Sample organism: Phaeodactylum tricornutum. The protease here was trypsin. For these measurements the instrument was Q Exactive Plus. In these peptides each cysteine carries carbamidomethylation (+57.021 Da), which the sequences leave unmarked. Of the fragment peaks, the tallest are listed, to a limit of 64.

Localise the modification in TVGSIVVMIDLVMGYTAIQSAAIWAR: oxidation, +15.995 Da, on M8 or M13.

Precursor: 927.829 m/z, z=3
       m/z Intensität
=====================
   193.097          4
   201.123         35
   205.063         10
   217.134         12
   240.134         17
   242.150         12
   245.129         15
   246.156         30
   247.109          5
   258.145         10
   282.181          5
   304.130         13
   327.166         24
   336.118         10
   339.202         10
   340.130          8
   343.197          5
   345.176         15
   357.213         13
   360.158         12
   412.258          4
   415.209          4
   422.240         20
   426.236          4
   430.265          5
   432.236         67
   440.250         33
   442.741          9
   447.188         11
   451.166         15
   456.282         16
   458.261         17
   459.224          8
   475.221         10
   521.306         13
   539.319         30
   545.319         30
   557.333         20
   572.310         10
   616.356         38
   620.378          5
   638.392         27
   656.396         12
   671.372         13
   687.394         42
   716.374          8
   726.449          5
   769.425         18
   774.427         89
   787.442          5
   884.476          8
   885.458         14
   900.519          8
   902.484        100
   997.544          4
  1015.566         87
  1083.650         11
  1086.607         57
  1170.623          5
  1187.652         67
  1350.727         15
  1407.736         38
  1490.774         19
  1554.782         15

Agreement with b8 at 787.442, b9 at 900.519 and y14 at 1554.782 is found for M13 but not for M8. The location is M13: TVGSIVVMIDLVM[Oxidation]GYTAIQSAAIWAR.

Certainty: high
Annotated peaks: 246.156 y2, 432.236 y3, 545.319 y4, 616.356 y5, 687.394 y6, 774.427 y7, 902.484 y8, 1086.607 y10, 1187.652 y11, 1350.727 y12, 1407.736 y13, 1554.782 y14, 201.123 b2, 258.145 b3, 345.176 b4, 458.261 b5, 557.333 b6, 656.396 b7, 787.442 b8, 900.519 b9, 415.209 y3-NH3, 884.476 y8-H2O, 885.458 y8-NH3, 442.741 y8-H2O^2+, 1170.623 y11-NH3, 1490.774 y14-CH4SO, 240.134 b3-H2O, 327.166 b4-H2O, 440.250 b5-H2O, 539.319 b6-H2O, 638.392 b7-H2O, 769.425 b8-H2O, 997.544 b10-H2O, 430.265 a5, 205.063 M[Oxidation]G internal, 242.150 IQ internal, 247.109 VM[Oxidation] internal, 304.130 VM[Oxidation]G internal, 343.197 SAAI internal, 357.213 VGSI internal, 360.158 MID internal, 459.224 VMID internal, 475.221 DLVM[Oxidation] internal